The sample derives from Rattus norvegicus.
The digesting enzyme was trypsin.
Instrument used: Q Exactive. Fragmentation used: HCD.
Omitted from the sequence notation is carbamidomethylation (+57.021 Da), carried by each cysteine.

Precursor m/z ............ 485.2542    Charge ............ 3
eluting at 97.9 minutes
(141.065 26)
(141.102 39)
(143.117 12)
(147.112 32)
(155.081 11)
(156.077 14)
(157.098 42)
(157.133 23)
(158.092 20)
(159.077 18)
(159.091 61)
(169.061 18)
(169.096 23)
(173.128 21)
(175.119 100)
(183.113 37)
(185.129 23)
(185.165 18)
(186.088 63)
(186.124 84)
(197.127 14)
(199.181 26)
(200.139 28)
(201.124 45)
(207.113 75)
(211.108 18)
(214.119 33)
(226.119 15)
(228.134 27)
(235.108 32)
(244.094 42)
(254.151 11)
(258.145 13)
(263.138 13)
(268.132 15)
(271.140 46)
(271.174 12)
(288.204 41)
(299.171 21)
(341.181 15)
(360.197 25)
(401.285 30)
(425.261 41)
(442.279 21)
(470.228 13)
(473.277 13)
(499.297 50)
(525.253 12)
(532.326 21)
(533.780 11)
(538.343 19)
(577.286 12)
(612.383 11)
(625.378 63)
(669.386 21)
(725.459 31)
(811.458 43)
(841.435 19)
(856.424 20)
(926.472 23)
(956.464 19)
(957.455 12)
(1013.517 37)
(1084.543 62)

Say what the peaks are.
  157.098 b_2
  158.092 y_1-NH3
  159.091 Imm-W
  175.119 y_1
  258.145 internal VAS
  271.140 b_3
  271.174 y_2-NH3
  288.204 y_2
  425.261 y_3
  533.780 y_9-H2O²⁺
  538.343 y_4
  625.378 y_5
  811.458 y_6
  1013.517 y_8
  1084.543 y_9

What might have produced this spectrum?
GVNVASDWSIHLR
Reliability: 0.99

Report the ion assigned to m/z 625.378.
You are looking at y_5 at m/z 625.378, which corresponds to the last 5 residues (SIHLR), charge 1+.

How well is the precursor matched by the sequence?
m/z calculated: 485.2564. Resulting error: -4.5 ppm.